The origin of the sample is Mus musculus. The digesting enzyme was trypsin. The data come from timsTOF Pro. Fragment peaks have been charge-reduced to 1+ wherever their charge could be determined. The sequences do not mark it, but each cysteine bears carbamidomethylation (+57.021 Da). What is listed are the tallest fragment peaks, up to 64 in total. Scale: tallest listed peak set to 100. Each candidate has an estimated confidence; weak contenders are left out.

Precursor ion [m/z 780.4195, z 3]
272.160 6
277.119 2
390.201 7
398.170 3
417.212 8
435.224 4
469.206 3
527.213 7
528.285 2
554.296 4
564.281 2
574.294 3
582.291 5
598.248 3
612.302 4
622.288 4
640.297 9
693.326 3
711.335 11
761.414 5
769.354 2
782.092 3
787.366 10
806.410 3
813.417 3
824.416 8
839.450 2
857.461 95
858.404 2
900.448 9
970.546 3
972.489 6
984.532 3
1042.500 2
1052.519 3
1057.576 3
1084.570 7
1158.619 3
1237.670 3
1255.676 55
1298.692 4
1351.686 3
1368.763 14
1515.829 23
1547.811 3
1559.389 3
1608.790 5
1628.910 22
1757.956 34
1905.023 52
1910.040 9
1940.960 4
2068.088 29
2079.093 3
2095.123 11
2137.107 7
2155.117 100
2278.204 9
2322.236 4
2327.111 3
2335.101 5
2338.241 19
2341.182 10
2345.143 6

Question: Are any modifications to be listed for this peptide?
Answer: The answer is no.

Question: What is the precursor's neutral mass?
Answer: M = (m/z − 1.00728) × 3 = 2338.237 Da.

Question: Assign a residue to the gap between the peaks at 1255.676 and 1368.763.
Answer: Between the peaks lies a gap of 113.087, matching leucine or isoleucine (L/I), for which the residue mass is 113.084.

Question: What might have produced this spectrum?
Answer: AISYFEIFLPTSLPPELHHK
Confidence: 99%

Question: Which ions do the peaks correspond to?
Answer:
y18 2155.117
y7 857.461
y11 1255.676
y16 1905.023
y15 1757.956
y17 2068.088
y13 1515.829
y14 1628.910
y12 1368.763
b6 711.335
b4-18 417.212
b7 824.416
b9 1084.570
int(SYFE) 527.213
y18-18 2137.107
int(FEI) 390.201
b3 272.160
b5 582.291
a5 554.296
b4 435.224
b12-18 1351.686
y11-18 1237.670
int(SYF) 398.170
y9 1057.576
b6-18 693.326
int(PPELH) 574.294
y10 1158.619
b7-18 806.410
y8 970.546
y7-18 839.450
int(FE) 277.119
b5-18 564.281